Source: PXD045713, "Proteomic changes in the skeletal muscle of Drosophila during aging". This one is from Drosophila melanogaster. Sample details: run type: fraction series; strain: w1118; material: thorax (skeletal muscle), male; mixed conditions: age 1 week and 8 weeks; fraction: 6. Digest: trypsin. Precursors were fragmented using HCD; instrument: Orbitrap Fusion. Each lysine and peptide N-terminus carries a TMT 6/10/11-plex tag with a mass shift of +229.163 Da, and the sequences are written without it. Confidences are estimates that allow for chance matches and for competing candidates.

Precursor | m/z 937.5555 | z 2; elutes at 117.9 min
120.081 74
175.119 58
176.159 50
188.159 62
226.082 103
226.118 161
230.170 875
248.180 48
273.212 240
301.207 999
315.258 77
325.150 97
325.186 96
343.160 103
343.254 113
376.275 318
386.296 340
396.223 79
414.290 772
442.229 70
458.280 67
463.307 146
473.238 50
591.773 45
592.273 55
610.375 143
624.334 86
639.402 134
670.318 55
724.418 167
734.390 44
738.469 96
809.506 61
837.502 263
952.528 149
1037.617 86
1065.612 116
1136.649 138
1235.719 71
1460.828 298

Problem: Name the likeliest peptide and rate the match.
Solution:
1) AIPQVALDLNFSK, probability 90%

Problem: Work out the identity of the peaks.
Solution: 376.275: y1 +K; 463.307: y2 +S; 610.375: y3 +F; 724.418: y4 +N; 837.502: y5 +L; 952.528: y6 +D; 1065.612: y7 +L; 1136.649: y8 +A; 1235.719: y9 +V; 1460.828: y11 +PQ; 301.207: b1 +A; 414.290: b2 +I; 639.402: b4 +PQ; 738.469: b5 +V; 809.506: b6 +A; 1037.617: b8 +LD; 273.212: a1; 386.296: a2; 226.118: int(PQ); 325.186: int(PQV); 343.160: int(DLN); 396.223: int(PQVA); 624.334: int(PQVALD); 120.081: imm F; 230.170: tag ion